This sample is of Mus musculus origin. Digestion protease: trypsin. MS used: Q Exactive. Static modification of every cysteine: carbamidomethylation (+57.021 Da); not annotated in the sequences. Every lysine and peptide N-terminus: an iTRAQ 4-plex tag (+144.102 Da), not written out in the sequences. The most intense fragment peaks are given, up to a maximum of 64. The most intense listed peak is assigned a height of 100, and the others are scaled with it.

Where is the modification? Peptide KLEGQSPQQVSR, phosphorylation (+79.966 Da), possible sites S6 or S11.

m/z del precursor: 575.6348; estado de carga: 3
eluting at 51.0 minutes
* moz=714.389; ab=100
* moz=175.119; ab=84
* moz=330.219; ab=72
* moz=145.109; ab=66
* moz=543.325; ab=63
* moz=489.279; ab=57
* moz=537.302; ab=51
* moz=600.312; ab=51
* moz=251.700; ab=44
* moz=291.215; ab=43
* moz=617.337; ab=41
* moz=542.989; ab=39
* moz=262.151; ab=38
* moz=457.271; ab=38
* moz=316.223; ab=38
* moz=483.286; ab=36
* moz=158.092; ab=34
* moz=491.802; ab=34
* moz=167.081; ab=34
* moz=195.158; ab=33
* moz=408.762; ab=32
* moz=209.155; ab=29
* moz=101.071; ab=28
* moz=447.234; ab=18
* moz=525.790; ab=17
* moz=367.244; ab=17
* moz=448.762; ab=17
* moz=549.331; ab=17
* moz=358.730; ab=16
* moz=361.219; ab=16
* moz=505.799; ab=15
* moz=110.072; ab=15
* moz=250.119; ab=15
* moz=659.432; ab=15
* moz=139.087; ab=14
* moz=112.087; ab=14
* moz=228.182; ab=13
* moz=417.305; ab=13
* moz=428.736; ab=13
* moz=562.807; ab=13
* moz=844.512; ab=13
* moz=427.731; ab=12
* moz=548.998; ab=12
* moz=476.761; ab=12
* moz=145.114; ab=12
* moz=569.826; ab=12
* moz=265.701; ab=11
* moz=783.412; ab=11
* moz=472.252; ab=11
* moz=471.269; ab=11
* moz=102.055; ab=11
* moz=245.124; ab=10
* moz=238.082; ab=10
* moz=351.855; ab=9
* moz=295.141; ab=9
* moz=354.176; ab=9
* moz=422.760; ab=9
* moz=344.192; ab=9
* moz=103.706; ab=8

Ion evidence (y4 at 489.279, y5 at 617.337 and y6 at 714.389) fits S6, not S11. The site of modification is S6; the peptide is KLEGQS[Phospho]PQQVSR.

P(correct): 0.99
Peaks accounted for:
101.071 imm(Q)
102.055 imm(E)
112.087 imm(R-17)
145.109 cleaved tag
158.092 y1-17
175.119 y1
209.155 b1(2+)
245.124 y2-17
262.151 y2
265.701 b2(2+)
330.219 b3(2+)
344.192 y3-17
354.176 int PQQ
358.730 b4(2+)
361.219 y3
417.305 b1
422.760 b5(2+)
457.271 b6-98(2+)
471.269 y4-18
472.252 y4-17
489.279 y4
505.799 b7-98(2+)
569.826 b8-98(2+)
600.312 y5-17
617.337 y5
659.432 b3
714.389 y6
783.412 y7-98
844.512 b5